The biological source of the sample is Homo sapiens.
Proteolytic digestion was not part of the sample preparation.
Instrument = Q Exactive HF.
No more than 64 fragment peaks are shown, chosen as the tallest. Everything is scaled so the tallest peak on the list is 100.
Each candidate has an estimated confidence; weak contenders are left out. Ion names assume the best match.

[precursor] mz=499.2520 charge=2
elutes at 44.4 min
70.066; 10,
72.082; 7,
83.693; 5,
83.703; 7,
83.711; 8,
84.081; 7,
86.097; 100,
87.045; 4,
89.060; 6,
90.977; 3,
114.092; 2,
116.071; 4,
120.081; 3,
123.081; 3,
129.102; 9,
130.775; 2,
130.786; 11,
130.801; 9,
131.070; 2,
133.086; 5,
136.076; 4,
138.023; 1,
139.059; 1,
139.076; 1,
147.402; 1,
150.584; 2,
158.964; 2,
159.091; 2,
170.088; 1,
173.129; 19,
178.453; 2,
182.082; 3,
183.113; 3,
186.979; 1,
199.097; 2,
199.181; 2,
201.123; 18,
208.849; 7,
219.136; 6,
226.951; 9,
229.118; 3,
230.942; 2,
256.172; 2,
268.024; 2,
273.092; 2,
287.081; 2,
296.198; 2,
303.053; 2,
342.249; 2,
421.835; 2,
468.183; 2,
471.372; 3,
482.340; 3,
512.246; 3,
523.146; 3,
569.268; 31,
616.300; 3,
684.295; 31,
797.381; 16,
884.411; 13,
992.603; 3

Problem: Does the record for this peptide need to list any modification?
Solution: The answer is no.

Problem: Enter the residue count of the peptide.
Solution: Residue count: 9.

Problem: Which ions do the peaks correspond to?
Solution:
86.097	L/I immonium
136.076	Y immonium
173.129	a2
182.082	y1
183.113	b2-H2O
201.123	b2
229.118	internal-ID
296.198	b3-H2O
512.246	y4
569.268	y5
684.295	y6
797.381	y7
884.411	y8

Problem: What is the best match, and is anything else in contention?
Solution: ISIDGSRSY [0.99]

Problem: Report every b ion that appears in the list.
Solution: b2.

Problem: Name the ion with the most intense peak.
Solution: That's L/I immonium at m/z 86.097, in other words the immonium ion of leucine or isoleucine.